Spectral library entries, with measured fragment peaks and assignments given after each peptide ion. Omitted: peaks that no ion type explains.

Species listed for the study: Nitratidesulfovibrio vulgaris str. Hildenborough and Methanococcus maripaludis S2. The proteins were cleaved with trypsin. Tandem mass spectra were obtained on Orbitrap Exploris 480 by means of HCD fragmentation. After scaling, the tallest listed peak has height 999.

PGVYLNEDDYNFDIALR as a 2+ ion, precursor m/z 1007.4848
120.08 143 immonium F
136.08 237 immonium Y
155.08 795 b(2)
175.12 348 y(1)
226.16 198 a(3)
254.15 999 b(3)
288.21 166 y(2)
359.24 322 y(3)
389.22 522 a(4)
417.22 703 b(4)
472.33 468 y(4)
502.31 316 a(5)
530.30 335 b(5)
587.36 189 y(5)
627.32 172 b(6)-NH3
644.35 108 b(6)
734.43 155 y(6)
773.39 120 b(7)
848.47 244 y(7)
1003.44 116 b(9)
1011.53 436 y(8)
1126.56 383 y(9)
1241.59 568 y(10)
1370.63 442 y(11)
1484.67 770 y(12)
1597.76 358 y(13)
1760.84 166 y(14)
Certainty: 0.99

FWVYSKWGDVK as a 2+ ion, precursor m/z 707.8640
120.08 311 immonium F
129.10 276 y(1)-H2O
130.09 90 y(1)-NH3
136.08 106 immonium Y
147.11 215 y(1)
159.09 111 immonium W
216.13 49 int. SK
228.17 32 y(2)-H2O
246.18 322 y(2)
258.16 82 int. WV-CO
286.16 49 int. WV
306.16 627 a(2)
334.16 999 b(2)
379.20 41 int. YSK
418.23 95 y(4)
433.23 158 b(3)
487.23 45 int. KWGD
491.76 46 y(8)^2
541.29 135 y(9)^2
586.30 54 y(5)-H2O
604.31 247 y(5)
625.82 33 y(10)-NH3^2
634.33 121 y(10)^2
732.41 125 y(6)
801.42 34 y(7)-H2O
819.44 388 y(7)
964.49 50 y(8)-H2O
982.50 892 y(8)
997.50 36 b(7)
1063.55 47 y(9)-H2O
1081.57 899 y(9)
1169.55 125 b(9)
Certainty: 0.99

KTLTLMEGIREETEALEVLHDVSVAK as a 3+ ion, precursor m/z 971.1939
110.07 117 immonium H
129.10 999 y(1)-H2O
130.09 95 y(1)-NH3
147.11 234 y(1)
218.15 290 y(2)
230.15 127 b(2)
343.24 95 b(3)
404.25 240 y(4)
426.27 105 b(4)-H2O
503.32 268 y(5)
539.36 94 b(5)-H2O
557.37 131 b(5)
618.35 226 y(6)
688.41 86 b(6)
701.38 91 b(12)^2
755.41 484 y(7)
816.42 163 b(14)^2
851.94 369 b(15)^2
868.49 368 y(8)
908.49 275 b(16)^2
928.49 113 y(25)^3
963.01 90 y(17)^2
965.19 319 p-H2O^3
965.52 787 p-NH3^3
967.56 244 y(9)
973.00 489 b(17)^2
1022.54 309 b(18)^2
1048.07 228 y(19)^2
1079.09 202 b(19)^2
1096.60 255 y(10)
1112.59 206 y(20)^2
1178.10 423 y(21)^2
1205.13 201 b(21)^2
1209.69 116 y(11)
1234.65 331 y(22)^2
1254.66 108 b(22)^2
1280.73 86 y(12)
1285.18 368 y(23)^2
1289.67 139 b(23)-NH3^2
1339.21 120 b(24)-NH3^2
1341.72 344 y(24)^2
1383.24 178 b(25)^2
1392.24 361 y(25)^2
Certainty: 0.99

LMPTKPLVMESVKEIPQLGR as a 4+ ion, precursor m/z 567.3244
102.06 56 immonium E
104.05 80 immonium M
143.12 202 int. LG-CO
171.11 183 int. LG
199.11 129 int. PT
211.14 53 int. PL
217.14 731 a(2)
230.15 137 int. TK
245.13 148 b(2)
285.67 158 y(5)^2
310.21 57 int. PLV
327.20 127 int. PTK
345.23 66 y(3)
470.79 85 y(8)^2
473.29 57 y(4)
563.83 75 y(10)^2
570.34 537 y(5)
608.69 117 y(16)^3
628.36 100 y(11)^2
674.72 513 y(18)^3
683.42 121 y(6)
693.88 162 y(12)^2
743.41 67 y(13)^2
799.95 52 y(14)^2
812.47 220 y(7)
839.47 51 y(15)-H2O^2
848.48 999 y(15)^2
912.53 179 y(16)^2
940.56 159 y(8)
963.05 133 y(17)^2
Certainty: 0.99

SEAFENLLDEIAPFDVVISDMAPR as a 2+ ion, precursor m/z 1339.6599
120.08 29 immonium F
175.12 33 y(1)
217.08 37 b(2)
272.17 160 y(2)
277.12 30 int. FE
288.12 94 b(3)
343.21 64 y(3)
348.16 28 int. EAF
391.16 53 int. FEN
435.19 42 b(4)
462.20 35 int. AFEN
474.25 172 y(4)
504.25 35 int. FENL
546.22 35 b(5)-H2O
564.23 55 b(5)
589.27 61 y(5)
660.26 43 b(6)-H2O
661.25 129 b(6)-NH3
676.31 222 y(6)
678.28 77 b(6)
773.35 86 b(7)-H2O
774.34 162 b(7)-NH3
789.40 177 y(7)
791.36 256 b(7)
886.44 42 b(8)-H2O
887.42 74 b(8)-NH3
888.46 160 y(8)
904.45 69 b(8)
987.53 128 y(9)
1001.47 32 b(9)-H2O
1002.46 35 b(9)-NH3
1019.47 66 b(9)
1102.55 63 y(10)
1130.51 50 b(10)-H2O
1131.49 70 b(10)-NH3
1148.52 136 b(10)
1249.64 40 y(11)
1261.60 58 b(11)
1332.63 43 b(12)
1346.68 999 y(12)
1417.72 709 y(13)
1530.81 178 y(14)
1774.88 150 y(16)
1887.95 80 y(17)
Certainty: 0.99